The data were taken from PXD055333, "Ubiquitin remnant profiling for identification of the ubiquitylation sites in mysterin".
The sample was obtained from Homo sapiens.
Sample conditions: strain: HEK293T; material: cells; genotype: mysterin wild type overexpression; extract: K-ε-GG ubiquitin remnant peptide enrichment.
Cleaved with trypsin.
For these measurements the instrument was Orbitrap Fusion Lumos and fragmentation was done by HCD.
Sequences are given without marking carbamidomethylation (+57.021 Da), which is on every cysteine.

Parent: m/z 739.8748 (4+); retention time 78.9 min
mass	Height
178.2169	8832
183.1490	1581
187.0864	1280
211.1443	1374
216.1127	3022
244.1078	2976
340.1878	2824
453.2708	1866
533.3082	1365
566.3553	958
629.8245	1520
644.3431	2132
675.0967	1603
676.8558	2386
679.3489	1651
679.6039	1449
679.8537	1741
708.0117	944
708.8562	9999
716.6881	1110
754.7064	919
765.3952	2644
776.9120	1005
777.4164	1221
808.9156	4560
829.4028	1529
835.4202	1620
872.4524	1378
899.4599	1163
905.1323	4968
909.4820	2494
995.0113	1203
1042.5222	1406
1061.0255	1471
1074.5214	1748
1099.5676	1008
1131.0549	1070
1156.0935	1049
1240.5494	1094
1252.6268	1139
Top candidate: GWPLELLCEK[GG]SIGTANRPM[Oxidation]GAGEALR
Match confidence: 90%
Chemical formula: C126H206N38O40S2; Mass error: +0.2 ppm; Intensity explained: 53%; Bonds covered: 7 of 25; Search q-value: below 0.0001; Measured neutral mass: 2955.470 Da
Assigned peaks: 216.1127: a2 | 244.1078: b2 | 340.1878: internal-PLE | 453.2708: internal-PLEL | 566.3553: internal-PLELL | 629.8245: y12(2+) | 676.8558: y14-CH4SO(2+) | 708.8562: y14(2+) | 716.6881: y19(3+) | 765.3952: y15(2+) | 776.9120: y16-CH4SO(2+) | 777.4164: y16-CH4SO(2+) iso1 | 808.9156: y16(2+) | 905.1323: y24(3+) | 1042.5222: y19-CH4SO(2+) | 1074.5214: y19(2+) | 1131.0549: y20(2+)